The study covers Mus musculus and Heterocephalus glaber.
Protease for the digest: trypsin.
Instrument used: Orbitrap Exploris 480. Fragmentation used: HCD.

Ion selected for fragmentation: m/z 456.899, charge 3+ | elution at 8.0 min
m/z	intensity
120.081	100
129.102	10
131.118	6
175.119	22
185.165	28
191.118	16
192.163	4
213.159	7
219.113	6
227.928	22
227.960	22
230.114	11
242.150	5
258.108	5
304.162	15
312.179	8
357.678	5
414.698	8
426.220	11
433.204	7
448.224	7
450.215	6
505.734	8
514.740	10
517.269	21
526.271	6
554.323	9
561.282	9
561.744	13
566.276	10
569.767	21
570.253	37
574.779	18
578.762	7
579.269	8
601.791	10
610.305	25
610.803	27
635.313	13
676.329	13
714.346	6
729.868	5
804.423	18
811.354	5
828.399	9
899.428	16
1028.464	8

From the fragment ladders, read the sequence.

The neutral mass is 1367.675 Da for the 3+ precursor at m/z 456.899.

y ions, from the C-terminus, starting at water plus a proton (19.018):
y1 175.119: +156.101 = R
y2 312.179: +137.060 = H
y3 426.220: +114.041 = N
y4 554.323: +128.103 = K
y5 714.346: +160.023 = C(+57.02)
y6 828.399: +114.053 = N
y7 899.428: +71.029 = A
y8 1028.464: +129.036 = E
Remaining mass between the last y ion and MH+: 340.22 = a gap of unknown composition

The steps fix [gap 340.22]EANC[Carbamidomethyl]KNHR, where a mass stands for residues that they leave open.

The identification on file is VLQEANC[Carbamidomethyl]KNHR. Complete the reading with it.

340.22: VLQ, 340.211 by calculation
Total: 1367.673 Da calculated, 1367.675 Da from the precursor.

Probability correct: 0.99
Identified fragments: 175.119 = y(1)+, 185.165 = a(2)+, 213.159 = b(2)+, 312.179 = y(2)+, 357.678 = y(5)++, 414.698 = y(6)++, 426.220 = y(3)+, 450.215 = y(7)++, 505.734 = y(8)-H2O++, 514.740 = y(8)++, 554.323 = y(4)+, 569.767 = y(9)-H2O++, 570.253 = y(9)-NH3++, 578.762 = y(9)++, 579.269 = y(9)++ 13C, 635.313 = y(10)++, 714.346 = y(5)+, 811.354 = y(6)-NH3+, 828.399 = y(6)+, 899.428 = y(7)+, 1028.464 = y(8)+